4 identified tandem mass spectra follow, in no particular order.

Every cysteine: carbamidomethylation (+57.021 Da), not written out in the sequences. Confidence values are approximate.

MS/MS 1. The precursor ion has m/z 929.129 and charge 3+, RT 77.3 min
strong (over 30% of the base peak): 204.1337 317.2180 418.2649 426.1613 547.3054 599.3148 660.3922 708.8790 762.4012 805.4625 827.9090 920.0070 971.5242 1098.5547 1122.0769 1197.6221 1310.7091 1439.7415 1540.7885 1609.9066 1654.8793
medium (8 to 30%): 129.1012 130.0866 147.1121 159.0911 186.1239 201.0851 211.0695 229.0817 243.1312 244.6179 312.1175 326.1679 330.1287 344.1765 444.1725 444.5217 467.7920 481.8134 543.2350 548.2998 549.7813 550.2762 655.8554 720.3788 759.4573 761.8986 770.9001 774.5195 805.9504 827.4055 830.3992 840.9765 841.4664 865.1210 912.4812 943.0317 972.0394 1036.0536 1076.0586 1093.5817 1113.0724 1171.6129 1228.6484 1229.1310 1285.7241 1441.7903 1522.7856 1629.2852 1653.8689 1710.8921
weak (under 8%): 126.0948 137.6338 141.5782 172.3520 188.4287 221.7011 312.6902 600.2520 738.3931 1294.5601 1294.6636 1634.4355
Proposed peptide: (ac)-DATNVGDEGGFAPNILENNEALELLK
Conf.: strong
Calculated mass: 2784.3454 Da
Intensity explained: 28%
Peak annotations:
| m/z | ion |
|---|---|
| 1122.0769 | y21^2+ |
| 805.4625 | y14^2+ |
| 1609.9066 | y14 |
| 426.1613 | b4-H2O |
| 971.5242 | y18^2+ |
| 444.1725 | b4 |
| 543.2350 | b5 |
| 147.1121 | y1 |
| 330.1287 | b3 |
| 1171.6129 | y22^2+ |
| 312.1175 | b3-H2O |
| 840.9765 | y15^2+ |
| 229.0817 | b2 |
| 201.0851 | a2 |
| 130.0866 | y1-NH3 |
| 1228.6484 | y23^2+ |
| 1093.5817 | y20^2+ |
| 943.0317 | y17^2+ |
| 1285.7241 | y11 |
| 1036.0536 | y19^2+ |
| 211.0695 | b2-H2O |
| 1113.0724 | y21-H2O^2+ |
| 600.2520 | b6 |

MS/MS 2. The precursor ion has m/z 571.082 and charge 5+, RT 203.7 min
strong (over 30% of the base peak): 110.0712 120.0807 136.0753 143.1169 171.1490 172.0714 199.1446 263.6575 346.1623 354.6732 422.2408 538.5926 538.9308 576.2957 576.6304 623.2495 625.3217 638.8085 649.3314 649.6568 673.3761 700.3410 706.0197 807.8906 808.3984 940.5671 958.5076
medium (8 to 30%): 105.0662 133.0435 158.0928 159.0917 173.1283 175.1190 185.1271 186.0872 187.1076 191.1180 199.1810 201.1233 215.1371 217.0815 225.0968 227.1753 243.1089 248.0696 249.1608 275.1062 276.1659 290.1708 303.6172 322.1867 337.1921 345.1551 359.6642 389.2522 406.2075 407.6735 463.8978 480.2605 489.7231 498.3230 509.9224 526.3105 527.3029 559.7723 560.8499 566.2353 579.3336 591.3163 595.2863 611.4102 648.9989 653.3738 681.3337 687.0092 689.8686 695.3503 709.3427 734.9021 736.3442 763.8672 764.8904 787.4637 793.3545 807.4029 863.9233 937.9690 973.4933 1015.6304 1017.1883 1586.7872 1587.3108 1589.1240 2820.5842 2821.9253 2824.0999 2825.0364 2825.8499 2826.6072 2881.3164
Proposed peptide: GAHN(deam)GQGLGNAFLSHISACDGIFHLTR
Conf.: strong
Close rivals: GAHNGQ(deam)GLGNAFLSHISACDGIFHLTR (very weak)
The fragments leave the site open.
Calculated mass: 2850.3620 Da
Intensity explained: 47%
Peak annotations for the first candidate:
| m/z | ion |
|---|---|
| 120.0807 | imm(F) |
| 623.2495 | b7 |
| 625.3217 | y16^3+ |
| 576.6304 | y15^3+ isotope |
| 110.0712 | imm(H) |
| 649.3314 | y17^3+ isotope |
| 576.2957 | y15^3+ |
| 673.3761 | y5 |
| 638.8085 | y11^2+ |
| 538.9308 | y14^3+ isotope |
| 958.5076 | y8 |
| 422.2408 | y7^2+ |
| 263.6575 | y4^2+ |
| 706.0197 | y19^3+ |
| 538.5926 | y14^3+ |
| 648.9989 | y17^3+ |
| 807.4029 | y14^2+ |
| 863.9233 | y15^2+ |
| 243.1089 | int(GQG) |
| 793.3545 | b9 |
| 337.1921 | y5^2+ |
| 526.3105 | y4 |
| 736.3442 | b8 |
| 175.1190 | y1 |
| 303.6172 | b7-NH3^2+ |
| 559.7723 | y9^2+ |
| 695.3503 | y12^2+ |
| 389.2522 | y3 |
| 687.0092 | y18^3+ |
| 763.8672 | y13^2+ |
| 276.1659 | y2 |
| 489.7231 | b11^2+ |
| 566.2353 | b6 |
| 595.2863 | y10^2+ |
| 275.1062 | b6-NH3^2+ |
| 158.0928 | y1-NH3 |
| 133.0435 | imm(C(cam)) |
| 359.6642 | b8-H2O^2+ |
| 463.8978 | y12^3+ |

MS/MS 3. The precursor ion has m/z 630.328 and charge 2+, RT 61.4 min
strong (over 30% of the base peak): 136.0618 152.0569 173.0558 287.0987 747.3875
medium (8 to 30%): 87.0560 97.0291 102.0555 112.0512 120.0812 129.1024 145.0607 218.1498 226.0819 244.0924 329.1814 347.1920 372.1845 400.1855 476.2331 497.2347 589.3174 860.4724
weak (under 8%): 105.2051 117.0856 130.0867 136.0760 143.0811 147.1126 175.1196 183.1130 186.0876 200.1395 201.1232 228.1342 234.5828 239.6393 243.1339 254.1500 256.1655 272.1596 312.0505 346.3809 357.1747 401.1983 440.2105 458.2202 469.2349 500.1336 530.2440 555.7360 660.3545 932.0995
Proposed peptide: (carb)-ENLISALEEAK
Conf.: very strong
Calculated mass: 1258.6405 Da
Intensity explained: 65%
Peak annotations:
| m/z | ion |
|---|---|
| 287.0987 | b2 |
| 173.0558 | b1 |
| 747.3875 | y7 |
| 860.4724 | y8 |
| 129.1024 | y1-H2O |
| 400.1855 | b3 |
| 145.0607 | a1 |
| 218.1498 | y2 |
| 372.1845 | a3 |
| 87.0560 | imm(N) |
| 476.2331 | y4 |
| 329.1814 | y3-H2O |
| 347.1920 | y3 |
| 102.0555 | imm(E) |
| 589.3174 | y5 |
| 200.1395 | y2-H2O |
| 272.1596 | int(ISA) |
| 228.1342 | int(NL) |
| 254.1500 | int(ISA-H2O) |
| 147.1126 | y1 |
| 660.3545 | y6 |
| 458.2202 | y4-H2O |
| 130.0867 | y1-NH3 |
| 201.1232 | y2-NH3 |
| 243.1339 | int(LE) |

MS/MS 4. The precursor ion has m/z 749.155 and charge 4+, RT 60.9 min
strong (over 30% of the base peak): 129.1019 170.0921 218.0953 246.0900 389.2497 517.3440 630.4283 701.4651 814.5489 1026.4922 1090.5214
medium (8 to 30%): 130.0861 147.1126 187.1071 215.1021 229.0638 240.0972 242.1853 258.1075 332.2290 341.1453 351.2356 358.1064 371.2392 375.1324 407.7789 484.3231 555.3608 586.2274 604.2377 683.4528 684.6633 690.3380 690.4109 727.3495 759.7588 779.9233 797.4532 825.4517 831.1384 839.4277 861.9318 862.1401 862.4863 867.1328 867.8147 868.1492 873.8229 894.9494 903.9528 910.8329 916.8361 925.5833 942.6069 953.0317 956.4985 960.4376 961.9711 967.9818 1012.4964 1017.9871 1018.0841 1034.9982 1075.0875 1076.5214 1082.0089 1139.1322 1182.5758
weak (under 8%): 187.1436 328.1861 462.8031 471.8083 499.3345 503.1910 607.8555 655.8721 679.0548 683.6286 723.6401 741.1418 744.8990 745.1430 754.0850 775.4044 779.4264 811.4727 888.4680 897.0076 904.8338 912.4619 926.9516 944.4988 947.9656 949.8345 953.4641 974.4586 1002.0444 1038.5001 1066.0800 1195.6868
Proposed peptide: NMEQTIKDLQHRLDEAEQIALKGGKK
Conf.: very strong
Calculated mass: 2992.5764 Da
Intensity explained: 67%
Peak annotations:
| m/z | ion |
|---|---|
| 701.4651 | y7 |
| 129.1019 | y1-H2O |
| 218.0953 | a2 |
| 389.2497 | y4 |
| 1026.4922 | b17^2+ |
| 1090.5214 | b18^2+ |
| 246.0900 | b2 |
| 630.4283 | y6 |
| 517.3440 | y5 |
| 814.5489 | y8 |
| 375.1324 | b3 |
| 916.8361 | y24^3+ |
| 147.1126 | y1 |
| 371.2392 | y4-H2O |
| 759.7588 | y20^3+ |
| 831.1384 | y22^3+ |
| 1139.1322 | y20^2+ |
| 961.9711 | b16^2+ |
| 1075.0875 | y19^2+ |
| 1017.9871 | b17-NH3^2+ |
| 130.0861 | y1-NH3 |
| 873.8229 | y23^3+ |
| 351.2356 | y7^2+ |
| 797.4532 | y21^3+ |
| 586.2274 | b5-H2O |
| 727.3495 | b18^3+ |
| 332.2290 | y3 |
| 861.9318 | b14^2+ |
| 1082.0089 | b18-NH3^2+ |
| 684.6633 | b17^3+ |
| 1182.5758 | b20^2+ |
| 358.1064 | b3-NH3 |
| 229.0638 | b2-NH3 |
| 960.4376 | b8 |
| 925.5833 | y9-NH3 |
| 407.7789 | y8^2+ |
| 942.6069 | y9 |
| 258.1075 | int(EQ) |
| 240.0972 | int(EQ-H2O) |
| 604.2377 | b5 |
| 242.1853 | int(IK) |
| 745.1430 | precursor-NH3^4+ isotope |
| 1066.0800 | y19-H2O^2+ |
| 897.0076 | y16^2+ |
| 744.8990 | precursor-NH3^4+ |
| 1195.6868 | y21^2+ |
| 503.1910 | b4 |
| 471.8083 | y9^2+ |
| 953.4641 | b16-NH3^2+ |
| 949.8345 | b25^3+ |

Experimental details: The sample material stems from Homo sapiens. Enzyme used for proteolysis: trypsin. Fragmentation technique: HCD.